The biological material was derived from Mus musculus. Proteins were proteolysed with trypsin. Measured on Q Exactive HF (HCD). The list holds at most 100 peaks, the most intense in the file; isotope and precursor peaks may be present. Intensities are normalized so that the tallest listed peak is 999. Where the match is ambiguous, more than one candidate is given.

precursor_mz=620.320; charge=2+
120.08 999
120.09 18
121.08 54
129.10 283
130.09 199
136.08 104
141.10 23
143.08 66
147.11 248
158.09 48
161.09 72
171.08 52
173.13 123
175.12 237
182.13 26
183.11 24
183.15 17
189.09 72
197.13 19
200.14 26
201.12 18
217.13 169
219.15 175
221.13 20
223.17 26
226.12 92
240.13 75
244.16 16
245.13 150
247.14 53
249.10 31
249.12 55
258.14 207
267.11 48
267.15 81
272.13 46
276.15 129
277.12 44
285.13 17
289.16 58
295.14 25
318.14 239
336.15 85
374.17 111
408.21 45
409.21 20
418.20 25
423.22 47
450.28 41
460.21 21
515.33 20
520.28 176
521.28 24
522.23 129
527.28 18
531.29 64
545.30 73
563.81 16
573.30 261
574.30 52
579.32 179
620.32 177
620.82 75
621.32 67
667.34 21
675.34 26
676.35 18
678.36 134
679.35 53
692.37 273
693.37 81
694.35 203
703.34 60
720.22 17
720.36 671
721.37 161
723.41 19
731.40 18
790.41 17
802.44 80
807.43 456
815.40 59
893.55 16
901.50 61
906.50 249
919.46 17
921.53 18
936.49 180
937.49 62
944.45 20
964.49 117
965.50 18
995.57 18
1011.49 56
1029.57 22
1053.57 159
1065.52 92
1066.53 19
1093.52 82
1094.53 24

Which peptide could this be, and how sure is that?
RDTSLFPFEK 0.99

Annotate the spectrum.
imm. F 120.08
imm. F 13C 121.08
y1-H2O 129.10
y1-NH3 130.09
y1 147.11
y2-H2O 258.14
b2 272.13
y2 276.15
int. PFE 374.17
y3 423.22
b4 460.21
y4 520.28
y4 13C 521.28
a5 545.30
b5 573.30
b5 13C 574.30
prec++ 620.32
prec++ 13C 620.82
prec++ 13C2 621.32
y5 667.34
a6 692.37
a6 13C 693.37
b6-NH3 703.34
b6 720.36
b6 13C 721.37
a8 936.49
a8 13C 937.49
b8 964.49
y9-H2O 1065.52
y9-H2O 13C 1066.53
b9 1093.52
b9 13C 1094.53

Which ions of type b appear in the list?
b2, b4, b5, b6, b8 and b9.

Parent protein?
Large ribosomal subunit protein mL40 (Mrpl40, Q9Z2Q5), residues 164 to 173.

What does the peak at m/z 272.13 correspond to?
Peak m/z 272.13 -> b2: the first 2 residues (RD), charge 1+.

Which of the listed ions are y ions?
y1, y2, y3, y4 and y5.